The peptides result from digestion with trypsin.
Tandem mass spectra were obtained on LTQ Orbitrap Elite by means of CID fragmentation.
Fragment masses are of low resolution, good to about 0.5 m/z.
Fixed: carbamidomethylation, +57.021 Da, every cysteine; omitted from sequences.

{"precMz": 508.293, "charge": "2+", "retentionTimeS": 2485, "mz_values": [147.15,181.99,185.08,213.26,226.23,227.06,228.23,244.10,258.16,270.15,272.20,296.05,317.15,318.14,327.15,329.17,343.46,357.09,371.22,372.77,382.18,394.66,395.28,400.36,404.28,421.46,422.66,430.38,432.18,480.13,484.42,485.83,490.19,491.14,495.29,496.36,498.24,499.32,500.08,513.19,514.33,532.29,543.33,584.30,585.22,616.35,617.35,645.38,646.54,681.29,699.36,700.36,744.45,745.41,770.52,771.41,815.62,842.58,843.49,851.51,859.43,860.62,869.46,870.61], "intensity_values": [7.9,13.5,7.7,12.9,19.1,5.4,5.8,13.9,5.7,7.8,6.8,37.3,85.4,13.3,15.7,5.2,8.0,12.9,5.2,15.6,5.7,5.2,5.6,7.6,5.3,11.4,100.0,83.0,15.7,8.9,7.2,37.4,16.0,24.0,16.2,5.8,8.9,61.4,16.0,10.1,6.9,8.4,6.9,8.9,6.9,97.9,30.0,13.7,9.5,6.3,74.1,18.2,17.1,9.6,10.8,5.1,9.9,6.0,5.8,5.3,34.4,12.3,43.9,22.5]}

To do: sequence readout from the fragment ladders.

The neutral mass calculated from the precursor m/z 508.293 and charge 2+ is 1014.571 Da.

y ions: C-terminus first, starting mass water plus a proton (19.018):
y1 147.15: +128.13 = K/Q
y3 317.15: +170.00 = possibly A + V, or G + L/I (order not shown)
y4 432.18: +115.03 = D
y6 616.35: +184.17 = possibly A + L/I, or P + S (order not shown)
y7 744.45: +128.10 = K/Q
y8 859.43: +114.98 = D
Intact peptide (MH+) less the final y ion: 156.15 = possibly R, or G + V (order not shown)

b series, read from the N-terminus, beginning at a proton (1.007):
b 272.20: +271.19 = possibly D + R (order not shown)
b 513.19: +240.99 = possibly K/Q + L/I (order not shown)
b 584.30: +71.11 = A
b 699.36: +115.06 = D
b 770.52: +71.16 = A
b 869.46: +98.94 = V
Whole peptide (MH+, less water) minus the last b ion: 128.11 = K/Q

From b 513.19, y 616.35 and the neutral mass: 112.95 = L/I

From these steps alone: (156.15 Da)D(K/Q)LADAV(K/Q). L = Leu or Ile.

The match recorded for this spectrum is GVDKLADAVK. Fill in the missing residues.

156.15 Da is GV, whose residues add up to 156.090.
Total: 1014.571 Da calculated, 1014.571 Da from the precursor.

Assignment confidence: 99%
Interpreted peaks: 616.35: y6, 317.15: y3, 430.38: y8 2+, 699.36: b7, 499.32: precursor-H2O 2+, 869.46: b9, 859.43: y8, 617.35: y6 iso1, 870.61: b9 iso1, 700.36: b7 iso1, 744.45: y7, 495.29: b5-H2O, 432.18: y4, 372.77: y7 2+, 244.10: a3, 860.62: y8 iso1, 770.52: b8, 513.19: b5, 745.41: y7 iso1, 584.30: b6, 147.15: y1, 272.20: b3, 681.29: b7-H2O, 228.23: y2-H2O, 382.18: b4-H2O, 851.51: b9-H2O, 771.41: b8 iso1